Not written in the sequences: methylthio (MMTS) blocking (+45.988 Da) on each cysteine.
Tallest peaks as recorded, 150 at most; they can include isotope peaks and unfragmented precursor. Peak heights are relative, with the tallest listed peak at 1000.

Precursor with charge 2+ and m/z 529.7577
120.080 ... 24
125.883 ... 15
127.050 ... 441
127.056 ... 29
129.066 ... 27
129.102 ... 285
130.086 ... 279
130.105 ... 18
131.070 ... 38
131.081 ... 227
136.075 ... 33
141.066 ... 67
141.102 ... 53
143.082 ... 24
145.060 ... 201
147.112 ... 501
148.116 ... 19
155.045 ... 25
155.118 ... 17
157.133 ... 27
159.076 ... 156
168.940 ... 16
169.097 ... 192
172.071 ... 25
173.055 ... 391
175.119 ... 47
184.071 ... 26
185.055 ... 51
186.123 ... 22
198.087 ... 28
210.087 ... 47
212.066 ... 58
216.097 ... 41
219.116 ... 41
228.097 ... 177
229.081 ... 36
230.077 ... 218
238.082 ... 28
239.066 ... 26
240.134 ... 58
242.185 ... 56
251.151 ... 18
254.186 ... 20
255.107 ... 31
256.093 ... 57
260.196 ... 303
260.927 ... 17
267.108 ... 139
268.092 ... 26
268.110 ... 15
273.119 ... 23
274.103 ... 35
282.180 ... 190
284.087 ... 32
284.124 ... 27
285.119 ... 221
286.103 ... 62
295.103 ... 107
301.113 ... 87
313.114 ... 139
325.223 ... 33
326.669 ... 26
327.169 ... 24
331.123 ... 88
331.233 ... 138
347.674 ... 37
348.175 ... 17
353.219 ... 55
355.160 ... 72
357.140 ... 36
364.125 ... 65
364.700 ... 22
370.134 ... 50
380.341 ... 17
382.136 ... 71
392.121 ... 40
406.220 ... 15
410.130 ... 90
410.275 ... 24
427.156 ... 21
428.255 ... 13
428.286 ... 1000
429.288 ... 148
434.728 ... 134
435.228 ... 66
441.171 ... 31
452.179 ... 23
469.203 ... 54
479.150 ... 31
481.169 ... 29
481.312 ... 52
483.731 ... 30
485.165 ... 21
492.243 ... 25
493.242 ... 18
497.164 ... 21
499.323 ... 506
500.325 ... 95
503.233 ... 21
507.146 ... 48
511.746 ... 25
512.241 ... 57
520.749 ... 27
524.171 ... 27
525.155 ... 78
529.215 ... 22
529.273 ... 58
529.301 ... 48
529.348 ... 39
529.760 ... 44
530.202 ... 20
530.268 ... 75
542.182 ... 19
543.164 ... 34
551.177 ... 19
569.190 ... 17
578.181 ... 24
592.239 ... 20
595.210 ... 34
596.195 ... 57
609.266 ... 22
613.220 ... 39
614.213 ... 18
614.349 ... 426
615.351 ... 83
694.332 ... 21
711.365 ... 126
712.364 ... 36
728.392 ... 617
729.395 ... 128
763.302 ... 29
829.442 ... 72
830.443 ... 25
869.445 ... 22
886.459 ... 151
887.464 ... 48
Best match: GDGTNDAPALK (confidence 0.99)
Formula: C43H71N13O18
Precursor error: -3.0 ppm
Intensity explained: 70%
Backbone bonds with an ion: 9 of 10
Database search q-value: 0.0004
Peptide ends: one end was not made by the enzyme
Peak labels: 129.102 is y1-H2O, 130.086 is y1-NH3, 130.105 is y1-H2O isotope, 131.081 is int(GT-CO), 141.066 is int(GT-H2O), 141.102 is int(AP-CO), 145.060 is a2, 147.112 is y1, 148.116 is y1 isotope, 155.045 is b2-H2O, 159.076 is int(GT), 169.097 is int(AP), 173.055 is b2, 198.087 is int(TN-H2O), 212.066 is b3-H2O, 216.097 is int(TN), 230.077 is b3, 240.134 is int(APA), 242.185 is y2-H2O, 255.107 is int(GTN-H2O), 256.093 is int(DGT-H2O), 260.196 is y2, 273.119 is int(GTN), 274.103 is int(DGT), 282.180 is int(PAL), 284.124 is int(DAP), 301.113 is int(NDA), 313.114 is b4-H2O, 331.123 is b4, 331.233 is y3, 353.219 is int(APAL), 355.160 is int(DAPA), 364.700 is y7 2+, 406.220 is y8-H2O 2+, 410.275 is y4-H2O, 427.156 is b5-H2O, 428.286 is y4, 429.288 is y4 isotope, 434.728 is y9-H2O 2+, 435.228 is y9-H2O 2+ isotope, 492.243 is y10-H2O 2+, 499.323 is y5, 500.325 is y5 isotope, 520.749 is prec-H2O 2+, 529.760 is prec 2+, 542.182 is b6-H2O, 543.164 is b6-NH3, 613.220 is b7-H2O, 614.349 is y6, 615.351 is y6 isotope, 711.365 is y7-NH3, 712.364 is y7-NH3 isotope, 728.392 is y7, 729.395 is y7 isotope, 829.442 is y8, 830.443 is y8 isotope, 886.459 is y9, 887.464 is y9 isotope

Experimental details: The biological source of the sample is Marchantia polymorpha. Digestion protease: trypsin. The spectra come from Orbitrap Exploris 480, and fragmentation was by HCD.